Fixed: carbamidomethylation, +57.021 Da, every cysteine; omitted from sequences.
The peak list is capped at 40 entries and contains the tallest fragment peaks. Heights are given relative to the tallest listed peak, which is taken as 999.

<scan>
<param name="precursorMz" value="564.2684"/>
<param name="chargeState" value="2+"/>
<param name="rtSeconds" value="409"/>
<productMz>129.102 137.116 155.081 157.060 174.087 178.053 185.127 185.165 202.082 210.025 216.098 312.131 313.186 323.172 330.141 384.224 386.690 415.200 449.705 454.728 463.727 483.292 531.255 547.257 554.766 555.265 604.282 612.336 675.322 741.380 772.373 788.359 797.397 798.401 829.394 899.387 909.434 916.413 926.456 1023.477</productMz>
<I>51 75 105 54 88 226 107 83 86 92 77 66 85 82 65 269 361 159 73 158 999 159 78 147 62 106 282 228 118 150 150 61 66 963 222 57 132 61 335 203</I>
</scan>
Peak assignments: 185.127 [y1] | 313.186 [y2] | 384.224 [y3] | 483.292 [y4] | 612.336 [y5] | 741.380 [y6] | 798.401 [y7] | 926.456 [y8] | 463.727 [y8++] | 202.082 [b2] | 330.141 [b3] | 909.434 [y8-NH3] | 454.728 [y8-H2O++] | 312.131 [b3-H2O] | 174.087 [a2] | 555.265 [p-H2O++] | 216.098 [internal SQ]
Candidate peptides:
1. NSQGEEVAQR(+10) - confident, 99%
PTMs: a heavy SILAC label on R10
Share of listed intensity explained: 59%
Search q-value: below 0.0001
Species: Homo sapiens
Measured neutral mass: 1126.522 Da
Residues whose order the peaks leave open: N1-S2

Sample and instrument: Organism: Homo sapiens. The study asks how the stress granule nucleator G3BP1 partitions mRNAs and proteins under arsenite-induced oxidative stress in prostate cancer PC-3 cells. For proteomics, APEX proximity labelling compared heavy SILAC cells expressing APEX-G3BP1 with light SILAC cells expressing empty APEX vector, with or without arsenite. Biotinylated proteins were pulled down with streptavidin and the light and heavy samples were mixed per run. The sample: strain: PC-3; material: cells; extract: streptavidin pull-down of APEX-biotinylated proteins; silac mix: light empty-vector APEX control and heavy APEX-G3BP1. Enzymatic digestion was performed using trypsin. Setup: Orbitrap Fusion Lumos, HCD.